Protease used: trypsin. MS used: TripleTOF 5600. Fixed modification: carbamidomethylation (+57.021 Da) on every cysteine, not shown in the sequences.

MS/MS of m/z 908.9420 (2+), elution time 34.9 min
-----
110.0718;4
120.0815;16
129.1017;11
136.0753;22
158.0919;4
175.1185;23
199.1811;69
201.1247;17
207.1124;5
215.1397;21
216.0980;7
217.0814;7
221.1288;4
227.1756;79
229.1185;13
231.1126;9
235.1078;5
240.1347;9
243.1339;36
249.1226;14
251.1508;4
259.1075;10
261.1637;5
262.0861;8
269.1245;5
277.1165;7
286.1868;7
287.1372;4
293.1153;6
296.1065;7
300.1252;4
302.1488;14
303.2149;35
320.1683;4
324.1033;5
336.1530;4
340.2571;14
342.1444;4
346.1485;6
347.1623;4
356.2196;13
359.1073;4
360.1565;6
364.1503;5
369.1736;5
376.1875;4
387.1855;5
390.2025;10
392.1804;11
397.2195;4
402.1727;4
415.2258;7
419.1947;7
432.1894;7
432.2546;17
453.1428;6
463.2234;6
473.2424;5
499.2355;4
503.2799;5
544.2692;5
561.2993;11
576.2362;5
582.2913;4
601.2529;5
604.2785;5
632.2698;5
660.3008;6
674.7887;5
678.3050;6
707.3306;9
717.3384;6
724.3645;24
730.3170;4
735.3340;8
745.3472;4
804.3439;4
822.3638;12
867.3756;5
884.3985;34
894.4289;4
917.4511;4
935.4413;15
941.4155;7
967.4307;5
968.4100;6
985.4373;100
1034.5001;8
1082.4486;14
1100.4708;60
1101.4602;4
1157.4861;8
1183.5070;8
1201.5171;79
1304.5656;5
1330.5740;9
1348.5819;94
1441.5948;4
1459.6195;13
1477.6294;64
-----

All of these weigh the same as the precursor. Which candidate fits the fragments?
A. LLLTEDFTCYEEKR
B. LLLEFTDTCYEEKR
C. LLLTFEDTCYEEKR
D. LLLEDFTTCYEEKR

Answer: B, LLLEFTDTCYEEKR. Count the b and y ions that match: 10 for A, 15 for B, 11 for C and 12 for D.

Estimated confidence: very high
Assigned peaks: 120.0815 -> immonium F, 136.0753 -> immonium Y, 158.0919 -> y1-NH3, 175.1185 -> y1, 199.1811 -> a2, 215.1397 -> int(LE-CO), 217.0814 -> int(TD), 221.1288 -> int(FT-CO), 227.1756 -> b2, 231.1126 -> int(FT-H2O), 243.1339 -> int(LE), 249.1226 -> int(FT), 259.1075 -> int(EF-H2O), 262.0861 -> int(TC), 277.1165 -> int(EF), 286.1868 -> y2-NH3, 293.1153 -> int(YE), 296.1065 -> int(CY-CO), 303.2149 -> y2, 324.1033 -> int(CY), 340.2571 -> b3, 356.2196 -> int(LLE), 364.1503 -> int(FTD), 387.1855 -> int(EEK), 390.2025 -> int(LEF), 415.2258 -> y3-NH3, 432.2546 -> y3, 453.1428 -> int(CYE), 544.2692 -> y4-NH3, 561.2993 -> y4, 601.2529 -> y9²⁺, 674.7887 -> y10²⁺, 707.3306 -> y5-NH3, 724.3645 -> y5, 730.3170 -> y11-H2O²⁺, 867.3756 -> y6-NH3, 884.3985 -> y6, 967.4307 -> y7-H2O, 968.4100 -> y7-NH3, 985.4373 -> y7, 1082.4486 -> y8-H2O, 1100.4708 -> y8, 1183.5070 -> y9-H2O, 1201.5171 -> y9, 1330.5740 -> y10-H2O, 1348.5819 -> y10, 1459.6195 -> y11-H2O, 1477.6294 -> y11